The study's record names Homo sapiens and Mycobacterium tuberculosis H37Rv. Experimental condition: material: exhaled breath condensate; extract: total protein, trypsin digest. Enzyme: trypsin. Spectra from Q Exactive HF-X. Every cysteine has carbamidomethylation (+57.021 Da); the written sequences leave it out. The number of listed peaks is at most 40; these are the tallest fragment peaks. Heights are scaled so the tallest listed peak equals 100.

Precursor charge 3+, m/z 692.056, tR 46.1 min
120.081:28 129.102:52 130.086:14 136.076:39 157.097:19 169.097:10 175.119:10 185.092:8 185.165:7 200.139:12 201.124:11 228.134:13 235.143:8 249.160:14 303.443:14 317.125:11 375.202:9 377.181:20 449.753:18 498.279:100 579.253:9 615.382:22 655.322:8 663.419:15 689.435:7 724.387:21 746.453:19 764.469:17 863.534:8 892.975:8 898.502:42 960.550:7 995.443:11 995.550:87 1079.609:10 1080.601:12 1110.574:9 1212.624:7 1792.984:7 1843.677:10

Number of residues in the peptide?
Number of residues: 20.

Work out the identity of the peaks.
- 129.102: a2
- 157.097: b2
- 169.097: internal PA
- 175.119: y1
- 200.139: a3
- 201.124: internal TV
- 228.134: b3
- 449.753: y8²⁺
- 498.279: y9²⁺
- 615.382: y5
- 663.419: b7
- 746.453: b8-H2O
- 764.469: b8
- 863.534: b9
- 898.502: y8
- 995.550: y9
- 1079.609: b11
- 1110.574: y10

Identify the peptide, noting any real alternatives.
{"GVAKPPITVTDPPADVVIER": 0.99}

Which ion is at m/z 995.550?
For m/z 995.550, the assignment is y9: the last 9 residues (PPADVVIER), charge 1+.

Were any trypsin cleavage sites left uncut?
Missed cleavages: none.